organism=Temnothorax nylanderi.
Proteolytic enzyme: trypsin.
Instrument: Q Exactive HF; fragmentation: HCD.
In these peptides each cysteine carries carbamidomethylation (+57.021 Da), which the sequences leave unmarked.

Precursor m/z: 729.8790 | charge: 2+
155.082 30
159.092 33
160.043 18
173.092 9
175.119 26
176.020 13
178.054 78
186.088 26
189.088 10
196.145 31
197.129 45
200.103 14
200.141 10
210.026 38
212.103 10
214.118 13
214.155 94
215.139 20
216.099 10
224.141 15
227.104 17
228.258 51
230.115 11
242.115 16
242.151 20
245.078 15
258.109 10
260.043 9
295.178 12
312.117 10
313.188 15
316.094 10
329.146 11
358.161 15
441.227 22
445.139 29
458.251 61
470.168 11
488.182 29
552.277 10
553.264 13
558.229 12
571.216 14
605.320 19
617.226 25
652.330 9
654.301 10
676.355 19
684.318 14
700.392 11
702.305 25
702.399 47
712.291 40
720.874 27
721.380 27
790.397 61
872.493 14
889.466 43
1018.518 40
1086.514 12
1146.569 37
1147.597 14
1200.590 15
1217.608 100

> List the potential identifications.
QIAQEVNAFPWR (99%)

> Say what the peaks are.
159.092 [immonium W] | 175.119 [y1] | 186.088 [internal NA] | 200.103 [internal AQ] | 214.118 [internal VN] | 214.155 [a2] | 224.141 [b2-H2O] | 230.115 [internal QE-CO] | 242.151 [b2] | 258.109 [internal QE] | 295.178 [b3-H2O] | 313.188 [b3] | 329.146 [internal AQE] | 441.227 [y3-NH3] | 458.251 [y3] | 552.277 [b5-H2O] | 553.264 [b5-NH3] | 605.320 [y4] | 652.330 [b6-NH3] | 676.355 [y5] | 720.874 [prec-H2O++] | 721.380 [prec-H2O++ iso1] | 790.397 [y6] | 889.466 [y7] | 1018.518 [y8] | 1146.569 [y9] | 1200.590 [y10-NH3] | 1217.608 [y10]